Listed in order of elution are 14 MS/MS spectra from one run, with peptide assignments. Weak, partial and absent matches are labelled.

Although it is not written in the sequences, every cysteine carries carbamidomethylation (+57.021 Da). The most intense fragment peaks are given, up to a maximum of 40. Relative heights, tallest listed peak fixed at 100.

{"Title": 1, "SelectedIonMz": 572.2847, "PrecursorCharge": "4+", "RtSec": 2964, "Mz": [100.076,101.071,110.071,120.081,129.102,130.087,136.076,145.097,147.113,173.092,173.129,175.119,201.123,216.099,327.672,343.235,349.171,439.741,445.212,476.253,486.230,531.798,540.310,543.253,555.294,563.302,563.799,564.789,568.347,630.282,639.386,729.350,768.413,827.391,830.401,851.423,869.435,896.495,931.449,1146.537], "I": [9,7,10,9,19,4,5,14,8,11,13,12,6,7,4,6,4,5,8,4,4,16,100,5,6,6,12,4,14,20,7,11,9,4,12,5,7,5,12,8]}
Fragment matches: -
Sequences that fit: unknown

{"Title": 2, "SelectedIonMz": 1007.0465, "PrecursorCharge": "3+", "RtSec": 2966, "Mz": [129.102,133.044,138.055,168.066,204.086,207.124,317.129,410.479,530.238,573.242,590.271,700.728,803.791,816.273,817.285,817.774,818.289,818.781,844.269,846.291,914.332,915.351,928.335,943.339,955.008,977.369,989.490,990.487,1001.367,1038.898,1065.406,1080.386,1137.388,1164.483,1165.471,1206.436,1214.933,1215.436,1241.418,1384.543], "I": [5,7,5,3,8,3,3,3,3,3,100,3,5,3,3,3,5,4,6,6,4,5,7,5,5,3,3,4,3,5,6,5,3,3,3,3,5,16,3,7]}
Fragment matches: y5 590.27 | y9 1065.41 | y10 +V 1164.48 | y12 +GY 1384.54 | b3 +GVC 317.13 | b7 844.27 | b8 +V 943.34 | b9 +H 1080.39 | b11²⁺ +CC 700.73 | b13²⁺ +PH 817.77 | b14²⁺ +G 846.29 | b16²⁺ +YV 977.37 | b20²⁺ 1214.93 | y5-NH3 573.24 | a2 129.10 | a7 816.27 | immonium C(cam) 133.04 | b20²⁺+i 1215.44
Sequences that fit:
1. GVCCDDHVHCCPHGYVCAEDPGTCR at M+1, probability 0.90
Formula: C118H176N40O42S6

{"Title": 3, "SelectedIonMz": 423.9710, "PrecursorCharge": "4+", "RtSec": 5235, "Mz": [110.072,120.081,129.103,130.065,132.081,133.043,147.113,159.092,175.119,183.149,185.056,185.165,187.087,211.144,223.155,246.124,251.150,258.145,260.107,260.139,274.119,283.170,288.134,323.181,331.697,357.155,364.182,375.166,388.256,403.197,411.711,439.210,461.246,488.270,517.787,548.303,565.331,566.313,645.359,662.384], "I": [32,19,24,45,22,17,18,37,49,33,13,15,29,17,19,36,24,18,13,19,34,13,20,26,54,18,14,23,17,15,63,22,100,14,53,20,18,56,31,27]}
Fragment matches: y1 +R 175.12 | y4 +PHR 565.33 | y4²⁺ 283.17 | y5 +P 662.38 | y5²⁺ 331.70 | y6²⁺ +C 411.71 | y7²⁺ +V 461.25 | y8²⁺ +L 517.79 | y9²⁺ +P 566.31 | b2 +SW 274.12 | b3 +T 375.17 | y4-NH3 548.30 | y5-NH3 645.36 | y5-NH3²⁺ 323.18 | y6-NH3²⁺ 403.20 | b3-H2O 357.16 | a2 246.12 | int(PL-CO) 183.15 | int(PL) 211.14 | int(VC) 260.11 | int(WT-CO) 260.14 | int(WT) 288.13 | int(PPHR) 488.27 | immonium H 110.07 | immonium C(cam) 133.04 | immonium W 159.09
Sequences that fit:
1. SWTWPLVCPPHRR at M+1, probability 0.99
Formula: C78H114N24O17S

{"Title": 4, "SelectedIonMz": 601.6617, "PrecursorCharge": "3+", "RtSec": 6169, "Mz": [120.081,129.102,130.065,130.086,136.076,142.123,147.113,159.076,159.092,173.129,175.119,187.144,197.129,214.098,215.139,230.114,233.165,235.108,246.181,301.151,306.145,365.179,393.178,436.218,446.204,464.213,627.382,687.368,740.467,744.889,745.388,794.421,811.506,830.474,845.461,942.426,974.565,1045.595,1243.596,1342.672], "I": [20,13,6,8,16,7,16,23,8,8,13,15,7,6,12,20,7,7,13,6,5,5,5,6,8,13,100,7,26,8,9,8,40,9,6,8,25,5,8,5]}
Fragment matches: y1 +K 147.11 | y2 +V 246.18 | y3²⁺ +V 173.13 | y12²⁺ 687.37 | y13²⁺ +D 744.89 | y14²⁺ +V 794.42 | b2 +LT 215.14 | y1-H2O 129.10 | y1-NH3 130.09 | b2-H2O 197.13 | a2 187.14 | immonium F 120.08 | y13²⁺+i 745.39
Sequences that fit:
1. LTVDAGEFRPEELVVK at M+1, probability 0.90
Formula: C81H132N20O26

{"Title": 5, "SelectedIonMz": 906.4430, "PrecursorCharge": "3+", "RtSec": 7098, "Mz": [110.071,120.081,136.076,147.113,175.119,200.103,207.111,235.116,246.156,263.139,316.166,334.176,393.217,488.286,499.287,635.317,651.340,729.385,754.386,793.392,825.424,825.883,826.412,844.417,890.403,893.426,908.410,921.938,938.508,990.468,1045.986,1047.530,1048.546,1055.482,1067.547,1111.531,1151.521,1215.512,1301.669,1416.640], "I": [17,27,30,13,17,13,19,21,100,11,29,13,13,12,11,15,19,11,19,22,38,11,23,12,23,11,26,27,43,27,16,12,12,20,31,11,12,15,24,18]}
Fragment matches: -
Sequences that fit: not identified

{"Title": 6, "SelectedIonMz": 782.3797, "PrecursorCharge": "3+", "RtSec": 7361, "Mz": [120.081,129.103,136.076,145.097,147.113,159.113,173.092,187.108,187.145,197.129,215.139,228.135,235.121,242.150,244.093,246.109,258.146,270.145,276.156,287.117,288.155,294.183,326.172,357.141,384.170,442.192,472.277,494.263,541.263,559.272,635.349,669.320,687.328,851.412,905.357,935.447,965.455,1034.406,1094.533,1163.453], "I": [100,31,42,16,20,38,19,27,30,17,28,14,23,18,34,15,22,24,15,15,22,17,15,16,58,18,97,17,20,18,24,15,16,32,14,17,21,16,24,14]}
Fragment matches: y1 +K 147.11 | y2 +E 276.16 | y4 +PV 472.28 | y5 +Y 635.35 | y7 +SE 851.41 | y8 +N 965.46 | b2 +TA 173.09 | b6 559.27 | b7 +Q 687.33 | y1-H2O 129.10 | y2-H2O 258.15 | y9-H2O 1094.53 | b5-H2O 442.19 | b6-H2O 541.26 | b7-H2O 669.32 | a2 145.10 | int(PV) 197.13 | int(VQ) 228.14 | int(QI) 242.15 | int(PVE) 326.17 | immonium F 120.08 | immonium Y 136.08
Sequences that fit:
1. TATDAVQIFGGNGFNSEYPVEK at M+1, probability 0.80
2. TATDAVQIFGGN(deam)GFNSEYPVEK, probability 0.10
Either deamidation, or the instrument picked a heavier isotope.

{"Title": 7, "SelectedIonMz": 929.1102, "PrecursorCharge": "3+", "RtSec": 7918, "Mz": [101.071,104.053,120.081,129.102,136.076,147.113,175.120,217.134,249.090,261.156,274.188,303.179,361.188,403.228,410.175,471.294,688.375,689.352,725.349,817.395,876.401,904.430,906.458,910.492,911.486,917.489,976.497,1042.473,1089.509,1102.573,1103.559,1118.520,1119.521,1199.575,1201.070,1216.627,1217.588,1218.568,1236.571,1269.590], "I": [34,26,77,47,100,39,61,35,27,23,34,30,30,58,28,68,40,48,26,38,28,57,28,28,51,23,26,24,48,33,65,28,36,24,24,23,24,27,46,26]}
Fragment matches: y1 +K 147.11 | y8 817.40 | y9 +S 904.43 | y11 +GQ 1089.51 | y12 +F 1236.57 | b9 976.50 | b13²⁺ 725.35 | y1-H2O 129.10 | y12-H2O 1218.57 | int(NFV) 361.19 | immonium Q 101.07 | immonium F 120.08
Sequences that fit:
1. SGPFGQVFRPDNFVFGQSGAGNNWAK at M+1, probability 0.75
2. SGPFGQVFRPDN(deam)FVFGQSGAGNNWAK, probability 0.10
Either deamidation, or the instrument picked a heavier isotope.

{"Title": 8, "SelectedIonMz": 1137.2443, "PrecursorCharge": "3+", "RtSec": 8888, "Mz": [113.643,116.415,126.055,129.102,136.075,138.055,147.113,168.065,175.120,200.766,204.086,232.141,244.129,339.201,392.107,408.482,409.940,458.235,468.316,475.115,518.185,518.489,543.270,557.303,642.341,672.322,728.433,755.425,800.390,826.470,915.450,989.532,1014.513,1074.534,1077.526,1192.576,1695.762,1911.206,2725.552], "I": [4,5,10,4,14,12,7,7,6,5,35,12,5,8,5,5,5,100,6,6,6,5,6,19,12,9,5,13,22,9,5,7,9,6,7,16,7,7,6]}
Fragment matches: y1 +R 175.12 | y2 +G 232.14 | y4 +PE 458.24 | y5 +V 557.30 | y6 +D 672.32 | y7 +Q 800.39 | y9 +TL 1014.51 | b2 +DK 244.13 | b5 +DIA 543.27 | b6 +V 642.34 | b7 +L 755.43 | b8 +A 826.47 | b9 +Y 989.53 | int(PLQ) 339.20 | immonium Y 136.08
Sequences that fit:
1. DKDIAVLAYSPLQQGLLSGNYM(ox)TLQDVPEGR at M+2, probability 0.75
2. DKDIAVLAYSP(ox)LQQGLLSGNYMTLQDVPEGR at M+2, probability 0.05
The doubt is over which residue is modified.

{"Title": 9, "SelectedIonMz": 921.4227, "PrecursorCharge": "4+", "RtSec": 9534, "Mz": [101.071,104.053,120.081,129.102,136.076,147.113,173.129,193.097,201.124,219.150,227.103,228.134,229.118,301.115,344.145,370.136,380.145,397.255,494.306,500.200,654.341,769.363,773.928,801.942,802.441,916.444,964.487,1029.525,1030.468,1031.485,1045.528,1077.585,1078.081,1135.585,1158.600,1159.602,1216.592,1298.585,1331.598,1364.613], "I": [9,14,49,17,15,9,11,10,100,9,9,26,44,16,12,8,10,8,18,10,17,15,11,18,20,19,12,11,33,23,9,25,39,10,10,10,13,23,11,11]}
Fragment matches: y1 +K 147.11 | y3 +HL 397.26 | y4 +P 494.31 | y5 +C 654.34 | y6 +D 769.36 | y7 +F 916.44 | y8 +N 1030.47 | y10 +SV 1216.59 | y11 +D 1331.60 | y22²⁺ 1298.59 | b2 +DI 229.12 | b3 +N(deam) 344.15 | y1-H2O 129.10 | a2 201.12 | int(PE) 227.10 | int(AGV) 228.13 | int(N(deam)GQ) 301.12 | int(PESAD) 500.20 | immonium Q 101.07 | immonium M 104.05 | immonium F 120.08
Sequences that fit:
1. DIN(deam)GQSIAGVMPESADKVEDFFDSVNFDCPHLK, probability 0.85
Formula: C160H240N40O56S2
Mass error: +0.4 ppm

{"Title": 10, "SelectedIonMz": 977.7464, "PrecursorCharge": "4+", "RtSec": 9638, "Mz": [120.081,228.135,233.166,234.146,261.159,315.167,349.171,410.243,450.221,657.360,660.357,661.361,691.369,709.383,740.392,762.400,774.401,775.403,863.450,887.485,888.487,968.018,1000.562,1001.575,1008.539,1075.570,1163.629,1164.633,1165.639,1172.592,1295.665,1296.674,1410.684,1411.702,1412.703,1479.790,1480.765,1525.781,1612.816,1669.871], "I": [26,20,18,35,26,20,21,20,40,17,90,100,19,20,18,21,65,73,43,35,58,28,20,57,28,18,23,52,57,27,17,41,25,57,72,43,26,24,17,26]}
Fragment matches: y2 +SK 234.15 | y6 691.37 | y7 +A 762.40 | y8 +T 863.45 | y14 1480.77 | y22²⁺ 1172.59 | b10 1075.57 | y15-H2O²⁺ 775.40 | immonium F 120.08
Sequences that fit:
1. AAIPNHVIQMLNNFPSNLHPMSQFSAAITALNTESK at M+1, probability 0.50

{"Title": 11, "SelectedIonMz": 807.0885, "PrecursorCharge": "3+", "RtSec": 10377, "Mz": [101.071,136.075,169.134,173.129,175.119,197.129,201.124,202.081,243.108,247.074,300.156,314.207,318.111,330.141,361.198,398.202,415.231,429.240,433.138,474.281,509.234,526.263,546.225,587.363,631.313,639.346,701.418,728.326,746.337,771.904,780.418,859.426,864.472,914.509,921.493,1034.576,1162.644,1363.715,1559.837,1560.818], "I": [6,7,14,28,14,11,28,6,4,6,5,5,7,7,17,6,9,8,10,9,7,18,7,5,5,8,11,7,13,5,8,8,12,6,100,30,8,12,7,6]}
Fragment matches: y1 +R 175.12 | y2 +W 361.20 | y3 +L 474.28 | y4 +L 587.36 | y6 +YN 864.47 | y7 +G 921.49 | y8 +I 1034.58 | y9 +Q 1162.64 | y11 +SN 1363.72 | y13 +PV 1559.84 | y13²⁺ 780.42 | b2 +SL 201.12 | b3 +I 314.21 | b4 +D 429.24 | b7 +MGE 746.34 | b8 +I 859.43 | y13-NH3²⁺ 771.90 | b7-H2O 728.33 | a2 173.13 | int(PV-CO) 169.13 | int(PV) 197.13 | int(SN) 202.08 | int(NQ) 243.11 | int(DM) 247.07 | int(GEI) 300.16 | int(MGE) 318.11 | int(SNQ) 330.14 | int(PVSN) 398.20 | int(DMGE) 433.14 | int(PVSNQ) 526.26 | int(PVSNQI) 639.35 | immonium Q 101.07 | immonium Y 136.08
Sequences that fit:
1. SLIDMGEIPVSNQIGYNLLWR at M+1, probability 0.99
Formula: C109H172N28O32S

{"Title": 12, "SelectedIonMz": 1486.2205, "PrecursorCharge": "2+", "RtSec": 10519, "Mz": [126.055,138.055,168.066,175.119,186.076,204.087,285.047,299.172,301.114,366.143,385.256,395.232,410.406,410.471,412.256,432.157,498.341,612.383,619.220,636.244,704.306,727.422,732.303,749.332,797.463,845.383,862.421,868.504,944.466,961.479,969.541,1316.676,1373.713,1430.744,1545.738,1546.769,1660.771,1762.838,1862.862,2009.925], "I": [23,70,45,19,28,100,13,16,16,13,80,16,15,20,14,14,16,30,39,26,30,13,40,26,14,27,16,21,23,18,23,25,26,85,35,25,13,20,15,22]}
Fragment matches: y1 +R 175.12 | y3 +PL 385.26 | y4 +L 498.34 | y5 +N 612.38 | y7 +AN 797.46 | y8 +A 868.50 | y9 +T 969.54 | y12 +PSY 1316.68 | y13 +G 1373.71 | y14 +G 1430.74 | y15 +N(deam) 1545.74 | y16 +D 1660.77 | y18 +TT 1862.86 | y19 +F 2009.93 | b6 636.24 | b7 +L 749.33 | b8 +L 862.42 | b9 +V 961.48 | b6-NH3 619.22 | b7-NH3 732.30 | b8-NH3 845.38 | b9-NH3 944.47 | int(NAL) 299.17 | int(DNA) 301.11 | int(NALL) 412.26 | int(MDNA) 432.16
Sequences that fit:
1. GFMDNALLVFTTDN(deam)GGPSYTAANNLPLR at M+1, probability 0.90
Formula: C131H200N34O43S

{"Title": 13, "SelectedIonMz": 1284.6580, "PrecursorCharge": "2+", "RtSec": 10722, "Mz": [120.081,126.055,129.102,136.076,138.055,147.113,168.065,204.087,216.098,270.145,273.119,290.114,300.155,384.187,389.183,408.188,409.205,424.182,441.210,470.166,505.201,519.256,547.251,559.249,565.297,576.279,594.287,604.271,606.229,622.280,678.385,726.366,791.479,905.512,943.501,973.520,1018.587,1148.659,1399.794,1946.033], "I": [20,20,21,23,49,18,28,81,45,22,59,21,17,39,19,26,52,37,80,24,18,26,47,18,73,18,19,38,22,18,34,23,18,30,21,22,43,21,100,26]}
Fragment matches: y1 +K 147.11 | y3 +FD 409.21 | y5 +GV 565.30 | y6 +I 678.39 | y7 +L 791.48 | y8 +N 905.51 | y9 +L 1018.59 | y13 1399.79 | y18 1946.03 | y18²⁺ 973.52 | b2 +SQ 216.10 | b3 +G 273.12 | b6 +YSV 622.28 | y1-H2O 129.10 | b5-H2O 505.20 | b6-H2O 604.27 | a6 594.29 | int(PTA) 270.15 | int(PTAN) 384.19 | int(PTANY) 547.25 | immonium F 120.08 | immonium Y 136.08
Sequences that fit:
1. SQGYSVPTANYPNAVLNLIGVFDK at M+1, probability 0.90
Formula: C117H179N29O36

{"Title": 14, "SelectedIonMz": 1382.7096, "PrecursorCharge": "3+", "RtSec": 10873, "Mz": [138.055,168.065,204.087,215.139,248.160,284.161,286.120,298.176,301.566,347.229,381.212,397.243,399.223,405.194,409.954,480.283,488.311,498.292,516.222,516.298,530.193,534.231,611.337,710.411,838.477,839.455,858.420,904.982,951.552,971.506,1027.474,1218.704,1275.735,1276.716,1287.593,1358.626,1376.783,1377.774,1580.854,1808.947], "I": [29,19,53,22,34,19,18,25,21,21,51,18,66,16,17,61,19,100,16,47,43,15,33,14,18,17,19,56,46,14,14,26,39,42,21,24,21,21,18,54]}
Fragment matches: y2 +TK 248.16 | y3 +V 347.23 | y5 +TY 611.34 | y6 +V 710.41 | y7 +Q 838.48 | y8 +L 951.55 | y11 +PAV 1218.70 | y12 +G 1275.74 | y13 +T 1376.78 | y15 +GF 1580.85 | y17 +PM 1808.95 | y17²⁺ 904.98 | b2 +TL 215.14 | b5 +TTV 516.30 | b3-H2O 298.18 | b4-H2O 399.22 | b5-H2O 498.29 | b10-H2O 1027.47 | a5 488.31 | int(PMG) 286.12 | int(PDMGE) 530.19
Sequences that fit:
1. TLTTVPDMGEPSLTLYTAM(ox)GQIPMGFTGPAVLQVTYVTK at M+1, probability 0.55
2. TLTTVPDMGEP(ox)SLTLYTAMGQIPMGFTGPAVLQVTYVTK at M+1, probability 0.25
3. TLTTVPDM(ox)GEPSLTLYTAMGQIPMGFTGPAVLQVTYVTK at M+1, probability 0.10
The doubt is over which residue is modified.

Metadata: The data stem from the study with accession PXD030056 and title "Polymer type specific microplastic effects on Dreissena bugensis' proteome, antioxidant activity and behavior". The origin of the sample is Dreissena rostriformis bugensis. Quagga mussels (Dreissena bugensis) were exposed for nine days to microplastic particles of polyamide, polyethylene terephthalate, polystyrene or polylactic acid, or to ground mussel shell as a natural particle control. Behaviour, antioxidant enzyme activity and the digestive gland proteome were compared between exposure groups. Conditions of this sample: material: digestive gland. Proteins were digested with trypsin. Acquired on Q Exactive HF-X.